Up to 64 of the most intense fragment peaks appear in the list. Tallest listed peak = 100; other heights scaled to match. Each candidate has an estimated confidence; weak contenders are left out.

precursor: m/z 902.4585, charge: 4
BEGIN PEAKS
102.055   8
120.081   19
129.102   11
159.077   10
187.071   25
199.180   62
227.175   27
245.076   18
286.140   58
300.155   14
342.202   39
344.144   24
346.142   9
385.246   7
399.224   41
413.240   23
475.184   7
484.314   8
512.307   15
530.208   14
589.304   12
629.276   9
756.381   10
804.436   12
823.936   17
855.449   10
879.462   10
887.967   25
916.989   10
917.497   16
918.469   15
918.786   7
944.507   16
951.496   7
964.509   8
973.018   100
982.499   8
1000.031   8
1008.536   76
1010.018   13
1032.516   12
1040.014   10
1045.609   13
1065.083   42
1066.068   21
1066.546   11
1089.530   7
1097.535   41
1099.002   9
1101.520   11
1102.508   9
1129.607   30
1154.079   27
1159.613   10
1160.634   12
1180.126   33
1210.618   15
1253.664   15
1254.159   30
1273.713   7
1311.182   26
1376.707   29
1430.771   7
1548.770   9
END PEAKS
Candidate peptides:
  LLDAVDEVMDFTELAGLQNQMIDKLSKGQTQR 99%
Mods: none
Chemical formula: C154H256N42O53S2
Theoretical neutral mass: 3605.8069 Da
Precursor mass error: -0.6 ppm
Intensity explained: 77%
Bonds covered: 21 of 31
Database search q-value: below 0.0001
Protein's organism: Akkermansia muciniphila
Stretches of unproven order: D6-E7, N19-M21, K24-L25, S26-K27, G28-R32
Fragment matches:
BEGIN PEAKS
102.055   8 [immonium E]
120.081   19 [immonium F]
129.102   11 [unknown]
159.077   10 [DA-28 internal]
187.071   25 [DA internal]
199.180   62 [a_2]
227.175   27 [b_2]
245.076   18 [DE internal]
286.140   58 [DAV internal]
300.155   14 [LDA internal]
342.202   39 [b_3]
344.144   24 [VDE internal]
346.142   9 [VMD internal]
385.246   7 [a_4]
399.224   41 [LDAV internal]
413.240   23 [b_4]
475.184   7 [DEVM internal]
484.314   8 [a_5]
512.307   15 [b_5]
530.208   14 [unknown]
589.304   12 [y_5]
629.276   9 [unknown]
756.381   10 [b_7]
804.436   12 [y_7]
823.936   17 [y_14^2]
855.449   10 [b_8]
879.462   10 [y_15-17^2]
887.967   25 [y_15^2]
916.989   10 [unknown]
917.497   16 [unknown]
918.469   15 [unknown]
918.786   7 [unknown]
944.507   16 [y_16^2]
951.496   7 [unknown]
964.509   8 [y_17-17^2]
973.018   100 [y_17^2]
982.499   8 [unknown]
1000.031   8 [y_18-17^2]
1008.536   76 [y_18^2]
1010.018   13 [unknown]
1032.516   12 [y_27^3]
1040.014   10 [unknown]
1045.609   13 [y_9]
1065.083   42 [y_19^2]
1066.068   21 [unknown]
1066.546   11 [unknown]
1089.530   7 [unknown]
1097.535   41 [unknown]
1099.002   9 [unknown]
1101.520   11 [b_10]
1102.508   9 [unknown]
1129.607   30 [y_20^2]
1154.079   27 [unknown]
1159.613   10 [unknown]
1160.634   12 [y_10]
1180.126   33 [y_21^2]
1210.618   15 [unknown]
1253.664   15 [y_22^2]
1254.159   30 [y_22^2 isotope]
1273.713   7 [y_11]
1311.182   26 [y_23^2]
1376.707   29 [y_24^2]
1430.771   7 [unknown]
1548.770   9 [unknown]
END PEAKS

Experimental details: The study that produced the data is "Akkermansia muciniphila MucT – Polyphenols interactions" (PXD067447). The sample is from Akkermansia muciniphila ATCC BAA-835. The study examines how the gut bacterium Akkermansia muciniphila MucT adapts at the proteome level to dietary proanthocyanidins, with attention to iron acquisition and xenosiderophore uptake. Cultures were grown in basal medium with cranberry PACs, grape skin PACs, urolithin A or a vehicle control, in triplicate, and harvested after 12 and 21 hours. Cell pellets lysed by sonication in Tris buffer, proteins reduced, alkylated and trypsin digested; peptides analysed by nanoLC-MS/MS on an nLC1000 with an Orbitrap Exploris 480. Experimental condition: strain: MucT (ATCC BAA-835); material: cells; medium: basal medium; treatment: vehicle control; time: 21 h. Proteolysis was carried out with trypsin. Instrument: Orbitrap Exploris 480, HCD.